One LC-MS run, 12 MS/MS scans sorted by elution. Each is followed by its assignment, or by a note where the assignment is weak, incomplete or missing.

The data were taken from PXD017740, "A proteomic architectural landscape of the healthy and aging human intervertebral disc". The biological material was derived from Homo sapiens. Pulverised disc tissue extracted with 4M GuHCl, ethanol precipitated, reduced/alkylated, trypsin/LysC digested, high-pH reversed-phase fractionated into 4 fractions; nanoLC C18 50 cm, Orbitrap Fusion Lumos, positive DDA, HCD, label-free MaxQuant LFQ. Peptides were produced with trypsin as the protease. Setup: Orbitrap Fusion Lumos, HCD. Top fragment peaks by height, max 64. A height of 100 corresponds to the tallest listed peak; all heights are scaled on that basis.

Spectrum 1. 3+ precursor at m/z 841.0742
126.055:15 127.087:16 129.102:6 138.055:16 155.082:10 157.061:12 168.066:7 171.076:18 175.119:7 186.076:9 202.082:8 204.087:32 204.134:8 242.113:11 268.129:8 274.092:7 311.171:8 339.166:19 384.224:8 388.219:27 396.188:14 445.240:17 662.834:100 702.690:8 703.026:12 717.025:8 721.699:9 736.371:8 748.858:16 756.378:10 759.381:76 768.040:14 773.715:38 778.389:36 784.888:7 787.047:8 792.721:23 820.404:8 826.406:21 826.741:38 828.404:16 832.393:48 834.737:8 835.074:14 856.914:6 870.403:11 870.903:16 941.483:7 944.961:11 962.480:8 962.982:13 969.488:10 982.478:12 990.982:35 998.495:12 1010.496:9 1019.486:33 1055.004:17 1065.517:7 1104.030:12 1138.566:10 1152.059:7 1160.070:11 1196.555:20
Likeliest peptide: no peptide assigned

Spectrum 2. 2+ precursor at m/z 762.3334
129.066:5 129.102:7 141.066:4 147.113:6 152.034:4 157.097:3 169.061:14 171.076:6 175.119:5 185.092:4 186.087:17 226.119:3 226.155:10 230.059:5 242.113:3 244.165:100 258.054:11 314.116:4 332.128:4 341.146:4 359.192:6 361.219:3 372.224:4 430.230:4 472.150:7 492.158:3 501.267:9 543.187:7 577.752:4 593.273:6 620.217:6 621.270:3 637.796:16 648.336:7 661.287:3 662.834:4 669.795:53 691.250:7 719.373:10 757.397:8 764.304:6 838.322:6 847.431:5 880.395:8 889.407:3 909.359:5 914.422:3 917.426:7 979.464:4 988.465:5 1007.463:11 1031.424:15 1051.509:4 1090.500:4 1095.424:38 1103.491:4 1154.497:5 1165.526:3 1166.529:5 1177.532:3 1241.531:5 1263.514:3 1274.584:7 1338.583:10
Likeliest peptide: GQPSM(+15.99)C(+57.02)QAFAADPK (secure, 99%)
Mods: oxidation on M5 and carbamidomethylation on C6; Formula: C63H98N18O22S2
Fragment ions:
147.113  y1
244.165  y2
359.192  y3
430.230  y4
501.267  y5
648.336  y6
719.373  y7
847.431  y8
1007.463  y9
1154.497  y10
577.752  y10++
1241.531  y11
621.270  y11++
1338.583  y12
669.795  y12++
186.087  b2
129.102  y1-H2O
226.155  y2-H2O
1090.500  y10-CH4SO
1177.532  y11-CH4SO
1274.584  y12-CH4SO
637.796  y12-CH4SO++
661.287  y12-NH3++
169.061  b2-NH3
157.097  int(PS-CO)
185.092  int(PS)
226.119  int(QP)
314.116  int(PSM(+15.99)-H2O)
332.128  int(PSM(+15.99))
492.158  int(PSM(+15.99)C(+57.02))
620.217  int(PSM(+15.99)C(+57.02)Q)
691.250  int(PSM(+15.99)C(+57.02)QA)

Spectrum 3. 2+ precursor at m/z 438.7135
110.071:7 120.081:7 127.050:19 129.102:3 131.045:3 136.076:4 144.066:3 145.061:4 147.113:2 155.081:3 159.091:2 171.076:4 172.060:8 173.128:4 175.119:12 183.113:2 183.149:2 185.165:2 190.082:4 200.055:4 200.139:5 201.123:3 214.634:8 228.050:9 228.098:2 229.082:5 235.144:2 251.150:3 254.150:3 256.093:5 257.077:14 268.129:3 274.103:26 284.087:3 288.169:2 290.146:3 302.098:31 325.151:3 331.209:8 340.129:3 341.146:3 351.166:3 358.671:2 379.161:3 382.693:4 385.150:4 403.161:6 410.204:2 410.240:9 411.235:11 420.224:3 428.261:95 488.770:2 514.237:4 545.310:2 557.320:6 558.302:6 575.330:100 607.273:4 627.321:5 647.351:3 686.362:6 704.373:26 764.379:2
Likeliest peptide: (+57.02)-DEFPGVR (favoured, 80%) / D(+57.02)EFPGVR (outside chance, 10%)
Fragment ions (best match):
175.119  y1
331.209  y3
428.261  y4
214.634  y4++
575.330  y5
288.169  y5++
704.373  y6
302.098  b2
411.235  y4-NH3
558.302  y5-NH3
686.362  y6-H2O
284.087  b2-H2O
145.061  a1
274.103  a2
155.081  int(PG)
254.150  int(PGV)
120.081  imm F

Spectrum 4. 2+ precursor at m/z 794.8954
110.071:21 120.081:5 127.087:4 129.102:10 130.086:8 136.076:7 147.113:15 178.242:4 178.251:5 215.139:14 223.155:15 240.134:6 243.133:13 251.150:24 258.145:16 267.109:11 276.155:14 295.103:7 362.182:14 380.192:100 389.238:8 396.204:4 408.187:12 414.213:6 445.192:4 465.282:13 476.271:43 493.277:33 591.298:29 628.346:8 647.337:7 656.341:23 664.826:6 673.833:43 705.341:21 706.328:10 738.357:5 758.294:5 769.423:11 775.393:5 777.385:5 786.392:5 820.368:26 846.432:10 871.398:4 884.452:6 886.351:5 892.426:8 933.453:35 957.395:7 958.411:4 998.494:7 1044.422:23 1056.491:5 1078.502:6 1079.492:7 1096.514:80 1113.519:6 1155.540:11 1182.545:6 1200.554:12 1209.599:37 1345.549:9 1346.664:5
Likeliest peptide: LEHLYLN(+0.98)NN(+0.98)SIEK (probable, 90%) / LEHLYLNN(+0.98)N(+0.98)SIEK (outside chance, 5%)
Mods: deamidation on N7 and deamidation on N9; Formula: C70H109N17O25
Fragment ions (best match):
147.113  y1
276.155  y2
389.238  y3
476.271  y4
591.298  y5
705.341  y6
820.368  y7
933.453  y8
1096.514  y9
1209.599  y10
1346.664  y11
673.833  y11++
738.357  y12++
243.133  b2
380.192  b3
493.277  b4
656.341  b5
769.423  b6
884.452  b7
998.494  b8
1113.519  b9
1200.554  b10
129.102  y1-H2O
130.086  y1-NH3
258.145  y2-H2O
1078.502  y9-H2O
1079.492  y9-NH3
664.826  y11-H2O++
362.182  b3-H2O
1182.545  b10-H2O
215.139  a2
465.282  a4
628.346  a5
223.155  int(HL-CO)
251.150  int(HL)
267.109  int(EH)
414.213  int(HLY)
445.192  int(N(+0.98)SIE)
110.071  imm H
136.076  imm Y

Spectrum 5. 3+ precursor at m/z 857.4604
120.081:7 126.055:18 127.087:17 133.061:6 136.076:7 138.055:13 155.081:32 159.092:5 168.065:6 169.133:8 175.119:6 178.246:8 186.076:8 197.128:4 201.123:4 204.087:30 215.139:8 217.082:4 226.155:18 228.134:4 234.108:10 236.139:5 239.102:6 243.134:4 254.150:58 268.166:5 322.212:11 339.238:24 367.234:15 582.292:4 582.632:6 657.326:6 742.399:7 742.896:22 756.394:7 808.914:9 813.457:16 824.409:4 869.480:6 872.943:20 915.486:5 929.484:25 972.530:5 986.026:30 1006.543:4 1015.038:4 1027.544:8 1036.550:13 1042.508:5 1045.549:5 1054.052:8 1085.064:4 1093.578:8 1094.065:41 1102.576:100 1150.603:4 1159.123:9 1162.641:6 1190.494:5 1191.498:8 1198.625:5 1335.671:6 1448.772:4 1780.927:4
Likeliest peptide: GPVLPPESFVVLHRPNQDQILTN (secure, 99%)
Mods: none; Formula: C116H184N32O34
Fragment ions:
133.061  y1
234.108  y2
1042.508  y9
1198.625  y10
1335.671  y11
1448.772  y12
1054.052  y18++
1102.576  y19++
1159.123  y20++
155.081  b2
254.150  b3
367.234  b4
813.457  b15++
217.082  y2-NH3
1045.549  y18-NH3++
1093.578  y19-H2O++
1094.065  y19-NH3++
1150.603  y20-NH3++
236.139  b3-H2O
127.087  a2
226.155  a3
339.238  a4
169.133  int(PV-CO)
197.128  int(PV)
215.139  int(LT)
657.326  int(PPESFV)
120.081  imm F

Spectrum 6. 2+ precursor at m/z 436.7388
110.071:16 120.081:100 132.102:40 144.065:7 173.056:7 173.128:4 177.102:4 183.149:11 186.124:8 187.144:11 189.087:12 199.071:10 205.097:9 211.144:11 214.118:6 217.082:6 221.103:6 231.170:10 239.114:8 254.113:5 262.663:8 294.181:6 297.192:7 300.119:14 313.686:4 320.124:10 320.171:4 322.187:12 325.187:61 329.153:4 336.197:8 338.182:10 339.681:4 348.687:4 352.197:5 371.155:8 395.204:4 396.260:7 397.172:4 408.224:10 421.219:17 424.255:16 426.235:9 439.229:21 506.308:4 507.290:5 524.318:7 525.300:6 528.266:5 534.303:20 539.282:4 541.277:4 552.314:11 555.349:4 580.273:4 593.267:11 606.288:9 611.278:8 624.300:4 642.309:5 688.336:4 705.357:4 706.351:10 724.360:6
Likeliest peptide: DTTPLNVL (secure, 99%)
Mods: none; Formula: C38H65N9O14
Fragment ions:
132.102  y1
231.170  y2
555.349  y5
217.082  b2
528.266  b5
642.309  b6
199.071  b2-H2O
300.119  b3-H2O
397.172  b4-H2O
624.300  b6-H2O
189.087  a2

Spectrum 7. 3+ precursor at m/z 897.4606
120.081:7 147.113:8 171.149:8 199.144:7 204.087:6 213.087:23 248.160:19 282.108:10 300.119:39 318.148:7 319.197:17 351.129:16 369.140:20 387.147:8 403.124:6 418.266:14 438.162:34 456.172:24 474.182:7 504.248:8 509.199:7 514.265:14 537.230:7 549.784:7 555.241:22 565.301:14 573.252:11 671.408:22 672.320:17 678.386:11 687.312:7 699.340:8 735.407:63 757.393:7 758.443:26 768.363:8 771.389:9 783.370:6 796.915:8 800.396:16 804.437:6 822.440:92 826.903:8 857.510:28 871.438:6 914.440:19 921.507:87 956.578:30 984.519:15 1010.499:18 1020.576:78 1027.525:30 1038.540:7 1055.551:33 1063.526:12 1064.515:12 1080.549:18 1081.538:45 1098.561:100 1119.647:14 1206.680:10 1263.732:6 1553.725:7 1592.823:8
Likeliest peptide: (+43.01)-TGPMKEINLAPDSSSVVVSGLM(+15.99)VATK (uncertain, 45%) / TGPMK(+43.01)EINLAPDSSSVVVSGLM(+15.99)VATK (outside chance, 30%)
Fragment ions (best match):
147.113  y1
248.160  y2
319.197  y3
418.266  y4
565.301  y5
678.386  y6
735.407  y7
822.440  y8
921.507  y9
1020.576  y10
1119.647  y11
1206.680  y12
1592.823  y16
796.915  y16++
687.312  b6
800.396  b7
914.440  b8
1027.525  b9
514.265  b9++
1098.561  b10
549.784  b10++
699.340  b13++
671.408  y7-CH4SO
758.443  y8-CH4SO
857.510  y9-CH4SO
956.578  y10-CH4SO
783.370  b7-NH3
1010.499  b9-NH3
1080.549  b10-H2O
1081.538  b10-NH3
1553.725  b15-H2O
826.903  b16-H2O++
171.149  int(VV-CO)
199.144  int(VV)
213.087  int(PD)
282.108  int(PDS-H2O)
300.119  int(PDS)
318.148  int(GLM(+15.99))
474.182  int(PDSSS)
573.252  int(PDSSSV)

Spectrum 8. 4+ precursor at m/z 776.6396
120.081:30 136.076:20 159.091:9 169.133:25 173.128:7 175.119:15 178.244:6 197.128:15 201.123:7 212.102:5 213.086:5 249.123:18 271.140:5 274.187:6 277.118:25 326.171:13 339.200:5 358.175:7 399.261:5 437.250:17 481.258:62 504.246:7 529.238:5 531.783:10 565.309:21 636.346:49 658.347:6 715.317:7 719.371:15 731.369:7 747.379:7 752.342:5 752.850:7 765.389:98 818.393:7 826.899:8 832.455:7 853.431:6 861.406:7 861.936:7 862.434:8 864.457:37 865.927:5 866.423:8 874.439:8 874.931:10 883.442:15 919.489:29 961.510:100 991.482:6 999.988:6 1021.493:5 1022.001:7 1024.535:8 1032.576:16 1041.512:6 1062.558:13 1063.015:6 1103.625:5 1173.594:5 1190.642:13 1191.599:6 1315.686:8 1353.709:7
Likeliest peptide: EFVGNWNK(+43.01)NAVHVNLFETPVEAQYVR (favoured, 75%)
Fragment ions:
175.119  y1
274.187  y2
437.250  y3
565.309  y4
636.346  y5
765.389  y6
864.457  y7
961.510  y8
481.258  y8++
1062.558  y9
531.783  y9++
1191.599  y10
277.118  b2
826.899  b14++
883.442  b15++
1021.493  b17++
1173.594  y10-H2O
358.175  b3-H2O
529.238  b5-H2O
715.317  b6-H2O
818.393  b14-NH3++
874.439  b15-H2O++
874.931  b15-NH3++
1063.015  b18-H2O++
249.123  a2
169.133  int(PV-CO)
197.128  int(PV)
271.140  int(VGN)
326.171  int(PVE)
504.246  int(NLFE)
120.081  imm F
136.076  imm Y
159.091  imm W
1022.001  b17++ 13C

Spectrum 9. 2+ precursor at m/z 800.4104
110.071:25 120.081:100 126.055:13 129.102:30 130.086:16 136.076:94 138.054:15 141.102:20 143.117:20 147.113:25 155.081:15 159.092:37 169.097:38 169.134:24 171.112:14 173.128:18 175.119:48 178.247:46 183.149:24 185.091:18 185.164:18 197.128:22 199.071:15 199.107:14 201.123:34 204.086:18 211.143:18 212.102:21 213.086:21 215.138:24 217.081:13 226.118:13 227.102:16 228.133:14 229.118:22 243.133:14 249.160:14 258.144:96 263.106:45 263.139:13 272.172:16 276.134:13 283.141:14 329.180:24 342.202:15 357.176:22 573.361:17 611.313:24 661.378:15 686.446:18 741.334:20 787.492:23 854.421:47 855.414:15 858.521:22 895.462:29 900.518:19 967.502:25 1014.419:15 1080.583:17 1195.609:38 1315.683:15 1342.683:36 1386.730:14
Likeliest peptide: AHFSPSNIILDFPAA (probable, 85%)
Mods: none; Formula: C75H110N18O21
Fragment ions:
258.144  y3
741.334  b7
854.421  b8
967.502  b9
1080.583  b10
1195.609  b11
1342.683  b12
342.202  int(ILD)
110.071  imm H
120.081  imm F

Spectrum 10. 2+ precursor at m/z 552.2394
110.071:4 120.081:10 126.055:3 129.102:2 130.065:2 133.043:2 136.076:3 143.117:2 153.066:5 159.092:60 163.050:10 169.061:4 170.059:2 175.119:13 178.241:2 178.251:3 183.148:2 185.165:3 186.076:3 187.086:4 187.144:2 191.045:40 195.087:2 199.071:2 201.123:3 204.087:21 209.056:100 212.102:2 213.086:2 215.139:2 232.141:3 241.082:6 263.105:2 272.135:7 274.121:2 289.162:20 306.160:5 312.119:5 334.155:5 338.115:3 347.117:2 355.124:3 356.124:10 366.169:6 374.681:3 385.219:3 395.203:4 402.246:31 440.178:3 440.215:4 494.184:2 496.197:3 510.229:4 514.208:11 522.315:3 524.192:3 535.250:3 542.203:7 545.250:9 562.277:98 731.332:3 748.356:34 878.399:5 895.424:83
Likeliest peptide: EGFWC(+57.02)LNR plus a sodium ion in place of a proton (+21.982 Da), site not determined (probable, 90%)
Fragment ions:
175.119  y1
289.162  y2
402.246  y3
562.277  y4
748.356  y5
374.681  y5++
895.424  y6
209.056  b2
356.124  b3
542.203  b4
272.135  y2-NH3
385.219  y3-NH3
545.250  y4-NH3
731.332  y5-NH3
366.169  y5-NH3++
878.399  y6-NH3
191.045  b2-H2O
338.115  b3-H2O
524.192  b4-H2O
514.208  a4
274.121  int(C(+57.02)L)
306.160  int(FW-CO)
334.155  int(FW)
347.117  int(WC(+57.02))
494.184  int(FWC(+57.02))
120.081  imm F
133.043  imm C(cam)
159.092  imm W

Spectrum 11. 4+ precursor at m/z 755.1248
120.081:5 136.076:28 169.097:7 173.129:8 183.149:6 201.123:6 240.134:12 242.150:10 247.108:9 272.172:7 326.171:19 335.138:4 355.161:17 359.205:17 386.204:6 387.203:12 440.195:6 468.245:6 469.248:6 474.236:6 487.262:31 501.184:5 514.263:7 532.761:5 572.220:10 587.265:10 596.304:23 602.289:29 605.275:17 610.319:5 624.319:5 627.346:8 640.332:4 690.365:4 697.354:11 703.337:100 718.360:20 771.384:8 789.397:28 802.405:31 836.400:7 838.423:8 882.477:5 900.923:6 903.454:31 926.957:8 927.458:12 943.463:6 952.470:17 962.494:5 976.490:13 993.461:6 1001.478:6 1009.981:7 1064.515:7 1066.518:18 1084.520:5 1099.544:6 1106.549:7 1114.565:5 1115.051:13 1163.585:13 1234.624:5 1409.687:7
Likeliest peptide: PAAFSMLAPLDPLGHNYGVYTVTDQSPR (secure, 99%)
Mods: none; Formula: C136H205N35O41S
Fragment ions:
272.172  y2
359.205  y3
487.262  y4
602.289  y5
703.337  y6
802.405  y7
903.454  y8
1066.518  y9
952.470  y17++
1009.981  y18++
1115.051  y20++
169.097  b2
240.134  b3
387.203  b4
474.236  b5
605.275  b6
718.360  b7
789.397  b8
1114.565  b11
926.957  b18++
976.490  b19++
469.248  y4-H2O
943.463  y17-H2O++
1001.478  y18-NH3++
587.265  b6-H2O
771.384  b8-H2O
1099.544  b21-H2O++
690.365  a7
173.129  int(TV-CO)
201.123  int(TV)
326.171  int(PLD)
335.138  int(NYG)
120.081  imm F
136.076  imm Y
927.458  b18++ 13C

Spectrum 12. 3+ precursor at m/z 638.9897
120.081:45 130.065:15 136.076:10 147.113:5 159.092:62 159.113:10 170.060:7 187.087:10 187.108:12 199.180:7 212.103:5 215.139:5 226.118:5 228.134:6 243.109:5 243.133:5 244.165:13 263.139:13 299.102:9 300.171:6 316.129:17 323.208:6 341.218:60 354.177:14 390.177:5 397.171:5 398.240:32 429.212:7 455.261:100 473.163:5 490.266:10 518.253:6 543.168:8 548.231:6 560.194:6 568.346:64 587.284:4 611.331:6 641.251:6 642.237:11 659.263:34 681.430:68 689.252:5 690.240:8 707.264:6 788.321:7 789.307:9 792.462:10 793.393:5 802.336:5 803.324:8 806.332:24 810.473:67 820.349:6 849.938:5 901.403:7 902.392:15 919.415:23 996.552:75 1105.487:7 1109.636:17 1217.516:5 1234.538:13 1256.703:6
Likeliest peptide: VSN(+0.98)DNQFLWELIGGPPK (uncertain, 55%) / VSNDN(+0.98)QFLWELIGGPPK (outside chance, 30%) / VSNDNQ(+0.98)FLWELIGGPPK (outside chance, 10%)
Fragment ions (best match):
147.113  y1
244.165  y2
341.218  y3
398.240  y4
455.261  y5
228.134  y5++
568.346  y6
681.430  y7
810.473  y8
996.552  y9
1109.636  y10
1256.703  y11
187.108  b2
659.263  b6
806.332  b7
919.415  b8
1105.487  b9
1234.538  b10
323.208  y3-H2O
792.462  y8-H2O
490.266  y9-NH3++
641.251  b6-H2O
642.237  b6-NH3
788.321  b7-H2O
789.307  b7-NH3
901.403  b8-H2O
902.392  b8-NH3
1217.516  b10-NH3
159.113  a2
212.103  int(GGP)
215.139  int(EL-CO)
243.109  int(NQ)
243.133  int(EL)
300.171  int(LW)
316.129  int(WE)
390.177  int(NQF)
429.212  int(LWE)
473.163  int(N(+0.98)DNQ)
120.081  imm F
159.092  imm W